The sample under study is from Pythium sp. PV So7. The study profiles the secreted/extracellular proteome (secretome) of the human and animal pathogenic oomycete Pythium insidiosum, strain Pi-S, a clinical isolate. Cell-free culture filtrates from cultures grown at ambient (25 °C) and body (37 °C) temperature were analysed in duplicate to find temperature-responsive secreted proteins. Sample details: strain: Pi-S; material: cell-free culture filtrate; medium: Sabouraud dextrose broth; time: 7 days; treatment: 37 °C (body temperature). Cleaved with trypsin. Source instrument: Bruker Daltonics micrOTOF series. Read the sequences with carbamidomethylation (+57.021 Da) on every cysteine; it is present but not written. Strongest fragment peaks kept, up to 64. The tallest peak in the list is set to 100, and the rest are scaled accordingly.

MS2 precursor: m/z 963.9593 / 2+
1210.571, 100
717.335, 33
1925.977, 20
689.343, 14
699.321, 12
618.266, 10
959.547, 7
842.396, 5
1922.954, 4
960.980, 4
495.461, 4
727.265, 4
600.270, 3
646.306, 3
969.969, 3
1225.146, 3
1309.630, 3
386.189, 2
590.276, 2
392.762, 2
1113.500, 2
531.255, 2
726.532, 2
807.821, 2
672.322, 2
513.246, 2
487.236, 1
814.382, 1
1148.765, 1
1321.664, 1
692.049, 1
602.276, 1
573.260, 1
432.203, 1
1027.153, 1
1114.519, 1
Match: AAGWTMVPPSSPPTDEQR (90%)
PTMs: none
Calculated monoisotopic mass: 1925.8942 Da
Intensity explained: 73%
Bonds covered: 6 of 17
Observed mass: 1925.904 Da
Annotation: 1210.571 y11; 717.335 b7; 689.343 a7; 699.321 b7-H2O; 618.266 b6; 842.396 y7; 600.270 b6-H2O; 646.306 y12-H2O++; 1309.630 y12; 386.189 b4; 590.276 a6; 1113.500 y10; 487.236 b5; 814.382 b8